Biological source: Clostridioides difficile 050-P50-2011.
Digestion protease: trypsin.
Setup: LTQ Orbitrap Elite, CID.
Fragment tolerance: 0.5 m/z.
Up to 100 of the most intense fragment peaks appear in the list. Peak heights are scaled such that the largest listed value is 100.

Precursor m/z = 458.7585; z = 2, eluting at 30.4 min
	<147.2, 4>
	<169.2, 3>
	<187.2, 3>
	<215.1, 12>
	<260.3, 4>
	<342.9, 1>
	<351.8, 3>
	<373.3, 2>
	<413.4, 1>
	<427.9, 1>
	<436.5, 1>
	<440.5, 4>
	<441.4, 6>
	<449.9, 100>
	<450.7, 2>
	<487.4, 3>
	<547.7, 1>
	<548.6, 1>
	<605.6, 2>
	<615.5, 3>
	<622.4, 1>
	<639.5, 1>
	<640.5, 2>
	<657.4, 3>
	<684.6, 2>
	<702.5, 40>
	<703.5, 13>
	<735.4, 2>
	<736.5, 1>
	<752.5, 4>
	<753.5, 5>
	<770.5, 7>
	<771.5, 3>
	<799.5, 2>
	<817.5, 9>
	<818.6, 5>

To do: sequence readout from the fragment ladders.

The precursor has m/z 458.7585 and charge 2+, which gives a neutral mass of 915.502 Da.

y ions read from the C-terminal end; the starting point is water plus a proton (19.018):
y1 147.2: +128.2 = K/Q
y2 260.3: +113.1 = L/I
y3 373.3: +113.0 = L/I
y4 487.4: +114.1 = N
y5 615.5: +128.1 = K/Q
y6 702.5: +87.0 = S
y7 817.5: +115.0 = D
How far from the last y ion to MH+? 99.0 = V

b ladder as read from the N-terminus, with a proton (1.007) as the base:
b2 215.1: +214.1 = a gap that fits D + V, or L/I + T (order open)
b 657.4: +442.3 = residues left unassigned
b 770.5: +113.1 = L/I
What is left from the last b ion to MH+ less water: 128.0 = K/Q

With a calculated mass of 915.503 Da, VDSQNLIK is the matched peptide. The steps do not tell L from I or K from Q, so the letters chosen there are not shown by the ladders.

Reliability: almost certain, 99%
Fragment annotation: 147.2 (y1), 260.3 (y2), 373.3 (y3), 487.4 (y4), 615.5 (y5), 702.5 (y6), 351.8 (y6^2+), 817.5 (y7), 215.1 (b2), 657.4 (b6), 770.5 (b7), 752.5 (b7-H2O), 753.5 (b7-NH3), 187.2 (a2), 449.9 (p-H2O^2+), 703.5 (y6 13C), 771.5 (b7 13C), 818.6 (y7 13C)